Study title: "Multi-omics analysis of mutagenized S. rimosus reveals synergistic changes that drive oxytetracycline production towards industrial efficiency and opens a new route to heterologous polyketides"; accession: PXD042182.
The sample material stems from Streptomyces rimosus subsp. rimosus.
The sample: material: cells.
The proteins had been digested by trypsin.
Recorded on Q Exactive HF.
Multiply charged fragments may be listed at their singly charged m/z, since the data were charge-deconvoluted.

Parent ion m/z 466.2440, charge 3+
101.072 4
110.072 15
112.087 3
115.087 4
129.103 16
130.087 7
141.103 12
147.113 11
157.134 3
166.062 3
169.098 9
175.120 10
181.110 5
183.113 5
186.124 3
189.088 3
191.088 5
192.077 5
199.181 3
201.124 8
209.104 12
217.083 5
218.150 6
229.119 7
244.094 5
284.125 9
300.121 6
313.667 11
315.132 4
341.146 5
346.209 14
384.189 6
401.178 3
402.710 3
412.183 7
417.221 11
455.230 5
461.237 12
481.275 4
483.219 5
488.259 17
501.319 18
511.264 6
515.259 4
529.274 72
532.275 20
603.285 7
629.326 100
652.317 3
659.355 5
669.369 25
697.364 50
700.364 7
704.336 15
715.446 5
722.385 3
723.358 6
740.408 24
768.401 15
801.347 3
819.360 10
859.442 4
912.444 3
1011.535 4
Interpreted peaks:
  147.113 y1
  218.150 y2
  346.209 y4
  461.237 y5
  532.275 y6
  629.326 y7
  700.364 y8
  529.274 b5
  313.667 b6++
  697.364 b7
  768.401 b8
  129.103 y1-H2O
  130.087 y1-NH3
  201.124 y2-NH3
  455.230 b4-NH3
  511.264 b5-H2O
  669.369 a7
  740.408 a8
  141.103 internal-PA-CO
  169.098 internal-PA
  189.088 internal-ES-CO
  217.083 internal-ES
  229.119 internal-VE
  244.094 internal-ADG
  284.125 internal-PAD
  315.132 internal-ADGA
  341.146 internal-PADG
  412.183 internal-PADGA
  483.219 internal-PADGAA
  112.087 imm. R-NH3
Candidates, best first:
#1 RVESGPAAPADGAAK [0.99]
Elemental formula: C58H97N19O21
Calculated monoisotopic mass: 1395.7106 Da
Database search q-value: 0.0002
Neutral mass: 1395.710 Da
Stretches of unproven order: R1-G5, G12-A13